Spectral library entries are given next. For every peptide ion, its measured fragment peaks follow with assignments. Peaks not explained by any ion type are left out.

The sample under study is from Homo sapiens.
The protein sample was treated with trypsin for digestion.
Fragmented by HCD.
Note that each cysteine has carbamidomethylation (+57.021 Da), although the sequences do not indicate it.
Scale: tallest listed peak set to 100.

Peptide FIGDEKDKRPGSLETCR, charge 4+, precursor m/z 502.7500
102.056 [20] [immonium E], 112.088 [5] [immonium R-NH3], 120.081 [100] [immonium F], 127.086 [4] [PG-CO internal], 155.082 [6] [PG internal], 158.092 [4] [y1-NH3+], 173.056 [4] [GD internal], 175.119 [20] [y1+],
183.114 [4] [SL-H2O internal], 201.124 [5] [SL internal], 233.165 [34] [a2+], 286.141 [4] [IGD internal], 436.198 [8] [y3+], 525.937 [6] [y13+++], 526.269 [8] [y13+++ isotope], 538.271 [6] [y9++],
564.283 [5] [y14+++], 565.238 [6] [y4+], 583.285 [21] [y15+++], 602.317 [48] [y10++], 620.978 [5] [y16+++], 621.314 [7] [y16+++ isotope], 659.830 [21] [y11++], 723.876 [6] [y12++],
765.357 [4] [y6+], 788.406 [5] [y13++], 874.419 [6] [y15++], 919.431 [11] [y8+]
Reliability: 0.90

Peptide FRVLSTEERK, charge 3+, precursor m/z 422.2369
102.055 [26] [immonium E], 120.081 [54] [immonium F], 129.102 [85] [y1-H2O+], 130.086 [13] [y1-NH3+], 147.112 [15] [y1+], 152.110 [10] [y2++], 207.626 [13] [y3-H2O++], 272.147 [12] [y4-H2O++],
286.185 [10] [y2-NH3+], 287.149 [56] [b2-NH3+], 303.213 [25] [y2+], 304.176 [78] [b2+], 322.671 [11] [y5-H2O++], 331.676 [15] [y5++], 375.249 [43] [a3+], 386.218 [12] [b3-NH3+],
403.244 [91] [b3+], 414.243 [12] [y3-H2O+], 415.193 [16] [EER internal], 415.228 [8] [y3-NH3+], 432.255 [91] [y3+], 488.333 [33] [a4+], 516.328 [71] [b4+], 543.287 [25] [y4-H2O+],
561.297 [100] [y4+], 575.363 [20] [a5+], 585.349 [47] [b5-H2O+], 603.360 [48] [b5+], 644.334 [10] [y5-H2O+], 662.345 [54] [y5+], 676.412 [10] [a6+], 686.396 [14] [b6-H2O+],
704.405 [12] [b6+], 731.365 [10] [y6-H2O+], 749.376 [43] [y6+], 833.446 [9] [b7+]
Reliability: 0.99